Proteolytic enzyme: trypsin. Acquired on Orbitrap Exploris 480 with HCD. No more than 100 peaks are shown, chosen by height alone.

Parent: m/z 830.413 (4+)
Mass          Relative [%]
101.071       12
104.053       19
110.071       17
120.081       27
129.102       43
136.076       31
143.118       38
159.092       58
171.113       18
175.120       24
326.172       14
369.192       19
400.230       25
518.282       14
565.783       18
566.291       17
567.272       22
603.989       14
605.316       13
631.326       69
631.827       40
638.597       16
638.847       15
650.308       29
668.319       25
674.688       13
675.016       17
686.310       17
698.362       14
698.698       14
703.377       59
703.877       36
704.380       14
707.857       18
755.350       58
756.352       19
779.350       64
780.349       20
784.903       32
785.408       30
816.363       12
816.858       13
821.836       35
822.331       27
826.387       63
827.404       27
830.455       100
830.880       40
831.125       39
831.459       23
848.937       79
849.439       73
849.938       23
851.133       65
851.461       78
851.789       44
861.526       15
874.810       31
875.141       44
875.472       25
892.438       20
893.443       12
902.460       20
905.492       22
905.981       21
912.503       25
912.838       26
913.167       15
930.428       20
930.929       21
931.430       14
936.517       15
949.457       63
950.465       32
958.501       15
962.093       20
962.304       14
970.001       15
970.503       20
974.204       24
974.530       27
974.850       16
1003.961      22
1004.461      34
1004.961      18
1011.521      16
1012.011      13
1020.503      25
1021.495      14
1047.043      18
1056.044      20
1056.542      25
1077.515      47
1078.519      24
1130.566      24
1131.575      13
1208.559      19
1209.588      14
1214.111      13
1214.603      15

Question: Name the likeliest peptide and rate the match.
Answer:
1. KTLNPRDPESAPVYQLETAMGAGIECFPGAR (0.99)

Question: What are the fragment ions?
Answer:
- 101.071: imm. Q
- 104.053: imm. M
- 120.081: imm. F
- 136.076: imm. Y
- 175.120: y1
- 369.192: int PRD
- 400.230: y4
- 603.989: b16+++
- 605.316: b11++
- 650.308: y6
- 703.377: b13++
- 703.877: b13++ iso1
- 704.380: b13++ iso2
- 755.350: y15++
- 779.350: y7
- 780.349: y7 iso1
- 784.903: b14++
- 785.408: b14++ iso1
- 848.937: b15++
- 849.439: b15++ iso1
- 849.938: b15++ iso2
- 892.438: y8
- 893.443: y8 iso1
- 905.492: b16++
- 949.457: y9
- 950.465: y9 iso1
- 970.001: b17++
- 970.503: b17++ iso1
- 1011.521: b18-H2O++
- 1020.503: y10
- 1047.043: b19-H2O++
- 1056.044: b19++
- 1056.542: b19++ iso1
- 1077.515: y11
- 1078.519: y11 iso1
- 1208.559: y12
- 1214.111: b23++
- 1214.603: b23++ iso1